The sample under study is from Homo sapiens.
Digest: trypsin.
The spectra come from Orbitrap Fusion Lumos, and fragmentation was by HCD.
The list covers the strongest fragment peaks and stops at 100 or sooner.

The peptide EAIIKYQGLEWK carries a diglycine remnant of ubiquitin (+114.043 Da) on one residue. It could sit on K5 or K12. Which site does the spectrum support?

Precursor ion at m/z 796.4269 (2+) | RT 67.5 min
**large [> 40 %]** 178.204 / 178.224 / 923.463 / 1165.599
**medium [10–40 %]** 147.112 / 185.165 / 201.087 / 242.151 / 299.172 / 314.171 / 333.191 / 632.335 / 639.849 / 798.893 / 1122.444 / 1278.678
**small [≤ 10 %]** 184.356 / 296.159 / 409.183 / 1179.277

The location is K5: EAIIK(+114.04)YQGLEWK. The site that agrees with y2 at 333.191, y5 at 632.335 and y7 at 923.463 is K5 and not K12.

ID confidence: very high
Labelled peaks: 923.463 y7, 1165.599 y8, 314.171 b3, 201.087 b2, 1278.678 y9, 333.191 y2, 632.335 y5, 299.172 internal QGL, 639.849 y9^2+, 147.112 y1, 296.159 b3-H2O